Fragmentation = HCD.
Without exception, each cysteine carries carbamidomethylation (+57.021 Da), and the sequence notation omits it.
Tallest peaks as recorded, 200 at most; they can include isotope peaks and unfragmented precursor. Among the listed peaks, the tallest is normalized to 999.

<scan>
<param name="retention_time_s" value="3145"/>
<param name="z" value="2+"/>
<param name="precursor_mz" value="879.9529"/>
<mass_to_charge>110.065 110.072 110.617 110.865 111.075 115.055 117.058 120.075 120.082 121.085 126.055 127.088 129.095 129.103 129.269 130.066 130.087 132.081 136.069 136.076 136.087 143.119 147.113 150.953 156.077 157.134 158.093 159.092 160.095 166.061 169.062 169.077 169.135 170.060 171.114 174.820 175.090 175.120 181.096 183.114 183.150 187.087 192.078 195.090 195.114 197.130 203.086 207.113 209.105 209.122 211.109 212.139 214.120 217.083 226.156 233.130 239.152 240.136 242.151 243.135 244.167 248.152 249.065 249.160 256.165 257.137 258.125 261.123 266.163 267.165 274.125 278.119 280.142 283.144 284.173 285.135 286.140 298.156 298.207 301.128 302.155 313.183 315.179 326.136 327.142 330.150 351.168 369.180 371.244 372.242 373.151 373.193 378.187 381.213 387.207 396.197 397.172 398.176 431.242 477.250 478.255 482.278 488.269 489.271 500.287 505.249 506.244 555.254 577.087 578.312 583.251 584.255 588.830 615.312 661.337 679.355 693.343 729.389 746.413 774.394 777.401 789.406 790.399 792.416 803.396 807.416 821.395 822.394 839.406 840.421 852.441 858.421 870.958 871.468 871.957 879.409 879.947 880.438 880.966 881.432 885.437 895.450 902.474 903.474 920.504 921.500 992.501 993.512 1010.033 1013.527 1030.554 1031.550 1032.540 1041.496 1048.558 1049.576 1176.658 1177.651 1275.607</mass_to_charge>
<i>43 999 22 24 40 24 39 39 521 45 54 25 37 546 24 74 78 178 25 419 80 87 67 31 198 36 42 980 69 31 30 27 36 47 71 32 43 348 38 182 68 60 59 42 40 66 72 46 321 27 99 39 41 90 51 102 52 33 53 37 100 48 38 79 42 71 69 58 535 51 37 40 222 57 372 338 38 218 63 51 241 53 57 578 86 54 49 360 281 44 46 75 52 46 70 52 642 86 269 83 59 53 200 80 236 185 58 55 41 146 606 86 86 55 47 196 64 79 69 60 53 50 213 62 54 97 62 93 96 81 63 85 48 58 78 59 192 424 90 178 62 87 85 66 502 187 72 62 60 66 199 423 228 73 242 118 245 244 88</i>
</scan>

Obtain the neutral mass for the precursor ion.
1757.891 Da, found by subtracting 1.00728 from the m/z and multiplying the difference by 2.

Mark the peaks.
110.07  immonium H
111.08  immonium H+i
120.08  immonium F
121.09  immonium F+i
129.10  y1-18
130.09  y1-17
147.11  y1
159.09  immonium W
160.10  immonium W+i
183.11  a2
211.11  b2
242.15  int(QL)
258.13  int(AW)
266.16  y2-18
267.17  y2-18+i
284.17  y2
285.14  int(FH)
286.14  int(VDA)
326.14  b3
327.14  b3+i
369.18  a4
373.15  int(DAW)
397.17  b4
398.18  b4+i
431.24  y3
555.25  a5
578.31  y4
583.25  b5
584.26  b5+i
588.83  y9^2
679.36  y5
693.34  b6-18
789.41  y6-18
790.40  y6-17
807.42  y6
821.40  b7-18
839.41  b7
870.96  precursor-18^2
920.50  y7
921.50  y7+i
1030.55  y8-18
1048.56  y8
1176.66  y9
1177.65  y9+i

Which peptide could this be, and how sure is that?
[Gln->pyro-Glu]-QVDAWKQLQTFFHK 99%

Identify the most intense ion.
mz=110.072; ion=immonium H; description=the immonium ion of histidine

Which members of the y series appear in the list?
y1, y2, y3, y4, y5, y6, y7, y8 and y9.

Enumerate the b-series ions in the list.
b2, b3, b4, b5 and b7.

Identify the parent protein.
Acyl-coenzyme A thioesterase 1 (ACOT1, Q86TX2), residues 395 to 408 (other genes whose proteins hold it: 1).